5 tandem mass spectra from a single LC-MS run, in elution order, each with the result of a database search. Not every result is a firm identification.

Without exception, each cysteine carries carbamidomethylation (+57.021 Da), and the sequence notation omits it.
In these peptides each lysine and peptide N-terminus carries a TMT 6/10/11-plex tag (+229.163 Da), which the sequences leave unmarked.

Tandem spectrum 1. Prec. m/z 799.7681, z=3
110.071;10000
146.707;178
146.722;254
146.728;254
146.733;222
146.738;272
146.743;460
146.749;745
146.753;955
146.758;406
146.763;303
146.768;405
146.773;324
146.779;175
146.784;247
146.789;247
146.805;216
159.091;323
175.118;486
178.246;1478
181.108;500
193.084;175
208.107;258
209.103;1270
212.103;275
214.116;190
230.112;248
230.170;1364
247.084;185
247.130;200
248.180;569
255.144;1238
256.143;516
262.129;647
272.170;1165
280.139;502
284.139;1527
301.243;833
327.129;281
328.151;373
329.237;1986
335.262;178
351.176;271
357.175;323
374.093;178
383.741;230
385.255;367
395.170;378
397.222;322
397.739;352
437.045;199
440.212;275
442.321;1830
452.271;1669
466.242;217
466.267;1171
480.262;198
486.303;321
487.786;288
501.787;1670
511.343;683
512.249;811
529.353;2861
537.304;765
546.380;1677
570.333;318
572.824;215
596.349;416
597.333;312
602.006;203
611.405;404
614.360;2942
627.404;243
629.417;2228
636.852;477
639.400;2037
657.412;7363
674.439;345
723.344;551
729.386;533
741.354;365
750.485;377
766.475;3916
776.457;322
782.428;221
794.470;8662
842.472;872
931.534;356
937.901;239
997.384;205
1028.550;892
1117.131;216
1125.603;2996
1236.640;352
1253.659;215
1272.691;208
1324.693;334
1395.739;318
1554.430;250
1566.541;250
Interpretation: VLSQHHAAAQPWIN(+0.98)QTIPR (almost certain)
Explained peaks:
- 110.071: imm H
- 794.470: b5
- 657.412: b4
- 766.475: a5
- 1125.603: y9
- 614.360: y5
- 529.353: b3
- 629.417: a4
- 639.400: b4-H2O
- 329.237: b1
- 442.321: b2
- 501.787: b7^2
- 284.139: internal PW
- 230.170: intact tag
- 209.103: internal HA
- 255.144: y2-NH3
- 466.267: b6^2
- 272.170: y2
- 1028.550: y8
- 842.472: y7
- 301.243: a1
- 512.249: internal PWIN(+0.98)
- 537.304: b8^2
- 511.343: b3-H2O
- 729.386: y6
- 256.143: internal PW-CO
- 280.139: internal HAA
- 181.108: internal HA-CO
- 175.118: y1
- 636.852: b10^2
- 596.349: y5-H2O
- 385.255: y3
- 741.354: internal PWIN(+0.98)QT
- 931.534: b6
- 397.739: b5^2
- 1236.640: y10-NH3
- 1324.693: y11
- 159.091: imm W
- 357.175: internal IN(+0.98)Q
- 397.222: internal PWI
- 776.457: b5-H2O
- 486.303: y4
- 1395.739: y12
- 597.333: y5-NH3
- 212.103: internal QT-H2O
- 351.176: internal HAAA
- 230.112: internal QT
- 466.242: internal LSQH
- 572.824: b9^2
- 1253.659: y10
- 1272.691: b10
- 214.116: internal AAA

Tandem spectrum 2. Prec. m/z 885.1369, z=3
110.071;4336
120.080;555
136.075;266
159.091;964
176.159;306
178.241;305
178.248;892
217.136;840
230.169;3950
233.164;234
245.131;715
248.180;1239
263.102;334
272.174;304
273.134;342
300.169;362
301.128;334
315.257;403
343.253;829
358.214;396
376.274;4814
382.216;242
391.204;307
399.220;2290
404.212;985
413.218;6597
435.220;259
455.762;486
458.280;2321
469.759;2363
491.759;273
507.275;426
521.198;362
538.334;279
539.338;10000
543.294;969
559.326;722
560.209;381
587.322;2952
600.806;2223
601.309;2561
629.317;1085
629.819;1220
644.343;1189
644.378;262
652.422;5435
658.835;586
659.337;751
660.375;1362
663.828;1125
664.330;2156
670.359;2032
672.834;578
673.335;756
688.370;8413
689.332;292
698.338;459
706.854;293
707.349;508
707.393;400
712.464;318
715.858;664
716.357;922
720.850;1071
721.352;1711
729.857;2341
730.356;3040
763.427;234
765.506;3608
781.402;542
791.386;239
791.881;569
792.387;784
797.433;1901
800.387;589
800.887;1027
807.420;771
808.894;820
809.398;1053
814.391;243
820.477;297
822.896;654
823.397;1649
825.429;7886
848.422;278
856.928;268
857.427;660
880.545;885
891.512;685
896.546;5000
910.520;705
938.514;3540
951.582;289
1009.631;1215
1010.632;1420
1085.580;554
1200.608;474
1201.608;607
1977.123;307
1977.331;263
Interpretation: IN(+0.98)ETHIFN(+0.98)GSNWIMLIYK (almost certain)
Explained peaks:
- 539.338: y2
- 688.370: b4
- 825.429: b5
- 413.218: b5^2
- 652.422: y3
- 896.546: y5
- 376.274: y1
- 110.071: imm H
- 230.169: intact tag
- 765.506: y4
- 938.514: b6
- 730.356: b11^2 iso1
- 587.322: b3
- 601.309: b8^2 iso1
- 469.759: b6^2
- 729.857: b11^2
- 458.280: b2
- 600.806: b8^2
- 670.359: b4-H2O
- 797.433: a5
- 721.352: b11-H2O^2 iso1
- 1010.632: y6 iso1
- 660.375: a4
- 629.819: b9^2 iso1
- 1009.631: y6
- 663.828: b10-H2O^2
- 629.317: b9^2
- 720.850: b11-H2O^2
- 404.212: b5-H2O^2
- 543.294: b7^2
- 159.091: imm W
- 217.136: internal IM-CO
- 343.253: b1
- 807.420: b5-H2O
- 673.335: b10^2 iso1
- 559.326: a3
- 245.131: internal IM
- 910.520: a6
- 822.896: b12^2
- 1201.608: b8 iso1
- 672.834: b10^2
- 120.080: imm F
- 1085.580: b7
- 1200.608: b8
- 315.257: a1
- 358.214: internal IML
- 300.169: internal WI
- 273.134: internal NW-CO
- 263.102: internal FN(+0.98)
- 301.128: internal NW
- 272.174: internal WI-CO
- 136.075: imm Y

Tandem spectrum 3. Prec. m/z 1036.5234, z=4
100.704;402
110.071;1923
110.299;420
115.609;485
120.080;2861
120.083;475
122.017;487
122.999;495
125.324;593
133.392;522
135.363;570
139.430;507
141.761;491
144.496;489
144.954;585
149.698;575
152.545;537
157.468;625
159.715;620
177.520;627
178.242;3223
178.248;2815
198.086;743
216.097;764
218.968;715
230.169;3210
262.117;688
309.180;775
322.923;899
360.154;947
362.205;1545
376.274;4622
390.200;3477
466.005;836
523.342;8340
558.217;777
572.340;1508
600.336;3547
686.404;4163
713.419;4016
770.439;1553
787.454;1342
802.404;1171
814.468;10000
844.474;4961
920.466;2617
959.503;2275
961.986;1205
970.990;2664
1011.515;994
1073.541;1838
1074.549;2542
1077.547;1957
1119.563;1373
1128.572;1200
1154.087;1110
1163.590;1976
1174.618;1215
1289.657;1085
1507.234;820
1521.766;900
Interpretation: CPLLTPFNDTNVVHTVNTALAAFN(+0.98)TQNN(+0.98)GTYFK (less likely) / CPLLTPFNDTN(+0.98)VVHTVNTALAAFNTQNN(+0.98)GTYFK (less likely) / CPLLTPFNDTNVVHTVN(+0.98)TALAAFNTQNN(+0.98)GTYFK (less likely) / CPLLTPFN(+0.98)DTNVVHTVNTALAAFNTQNN(+0.98)GTYFK (less likely)
Too few site-determining ions to place the modification firmly.
Explained peaks for the leading candidate:
- 814.468: b5
- 523.342: y2
- 844.474: y5
- 376.274: y1
- 686.404: y3
- 713.419: b4
- 600.336: b3
- 390.200: b1
- 230.169: intact tag
- 120.080: imm F
- 959.503: y6
- 110.071: imm H
- 1073.541: y7
- 362.205: a1
- 572.340: a3
- 787.454: y4
- 1154.087: b19-NH3^2
- 216.097: internal TN
- 198.086: internal TN-H2O
- 262.117: internal FN

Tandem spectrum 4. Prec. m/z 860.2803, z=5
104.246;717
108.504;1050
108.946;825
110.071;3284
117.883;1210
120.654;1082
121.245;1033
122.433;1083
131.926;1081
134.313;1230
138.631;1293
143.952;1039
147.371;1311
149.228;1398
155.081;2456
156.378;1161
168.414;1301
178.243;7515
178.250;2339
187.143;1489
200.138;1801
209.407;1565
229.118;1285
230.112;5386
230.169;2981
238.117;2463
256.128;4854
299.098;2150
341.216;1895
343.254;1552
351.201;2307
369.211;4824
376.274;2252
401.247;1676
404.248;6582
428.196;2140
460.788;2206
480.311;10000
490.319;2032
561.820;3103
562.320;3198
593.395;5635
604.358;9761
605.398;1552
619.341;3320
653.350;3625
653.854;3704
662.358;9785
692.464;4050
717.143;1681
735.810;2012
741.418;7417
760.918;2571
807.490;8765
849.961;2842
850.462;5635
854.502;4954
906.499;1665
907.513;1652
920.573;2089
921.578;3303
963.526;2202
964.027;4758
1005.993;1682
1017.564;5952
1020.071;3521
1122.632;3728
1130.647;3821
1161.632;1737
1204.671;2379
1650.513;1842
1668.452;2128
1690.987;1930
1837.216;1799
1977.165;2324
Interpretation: LHIVDLSN(+0.98)NSLTQILPGTLIN(+0.98)LTNLTHLYLHNNK (less likely) / LHIVDLSN(+0.98)NSLTQILPGTLINLTN(+0.98)LTHLYLHNNK (less likely) / LHIVDLSN(+0.98)NSLTQ(+0.98)ILPGTLINLTNLTHLYLHNNK (less likely) / LHIVDLSN(+0.98)NSLTQILPGTLINLTNLTHLYLHNNK selected as M+1 (less likely)
Explained peaks for the leading candidate:
- 480.311: b2
- 662.358: b10^2
- 604.358: y3
- 807.490: b5
- 741.418: y4
- 404.248: b5^2
- 1017.564: y6
- 593.395: b3
- 230.112: internal TQ
- 854.502: y5
- 256.128: internal PGT
- 369.211: internal LPGT
- 692.464: b4
- 1130.647: y7
- 1122.632: b8
- 653.854: b10-H2O^2 iso1
- 653.350: b10-H2O^2
- 110.071: imm H
- 562.320: b8^2 iso1
- 561.820: b8^2
- 230.169: intact tag
- 238.117: internal PGT-H2O
- 155.081: internal PG
- 376.274: y1
- 460.788: b6^2
- 920.573: b6
- 490.319: y2
- 343.254: b1
- 229.118: internal DL

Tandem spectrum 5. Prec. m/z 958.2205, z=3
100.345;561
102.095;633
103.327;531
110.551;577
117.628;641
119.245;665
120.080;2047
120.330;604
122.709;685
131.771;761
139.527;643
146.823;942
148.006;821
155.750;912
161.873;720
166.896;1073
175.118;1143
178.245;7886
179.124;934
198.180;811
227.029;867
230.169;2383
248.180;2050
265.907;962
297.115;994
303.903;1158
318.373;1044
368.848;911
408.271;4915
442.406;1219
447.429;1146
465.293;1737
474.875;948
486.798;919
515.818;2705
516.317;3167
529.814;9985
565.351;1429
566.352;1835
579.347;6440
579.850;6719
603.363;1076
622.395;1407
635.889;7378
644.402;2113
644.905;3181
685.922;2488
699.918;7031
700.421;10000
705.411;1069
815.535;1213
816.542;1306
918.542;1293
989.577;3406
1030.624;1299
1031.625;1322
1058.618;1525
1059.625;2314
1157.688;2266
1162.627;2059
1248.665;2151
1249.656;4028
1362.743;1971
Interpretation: KLDNEVLQLLSGN(+0.98)ATLTLIAMR (highly likely)
Explained peaks:
- 700.421: b8^2 iso1
- 529.814: b5^2
- 635.889: b7^2
- 699.918: b8^2
- 579.850: b6^2 iso1
- 579.347: b6^2
- 408.271: b3^2
- 989.577: y9
- 230.169: intact tag
- 1157.688: b6
- 1248.665: y12
- 465.293: b4^2
- 1058.618: b5
- 1031.625: a5 iso1
- 1030.624: a5
- 918.542: y8
- 815.535: b3
- 175.118: y1
- 603.363: y5

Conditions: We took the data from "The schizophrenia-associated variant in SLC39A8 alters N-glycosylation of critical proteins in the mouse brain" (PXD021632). Sample source (organism): Mus musculus. Recorded for this sample: material: cerebral cortex; time: adult; extract: N-glycopeptides (HILIC and multi-lectin enrichment, PNGase F deglycosylated); fraction: 15. Digest: trypsin. The instrument in this experiment was Orbitrap Fusion Lumos; ions were fragmented by HCD.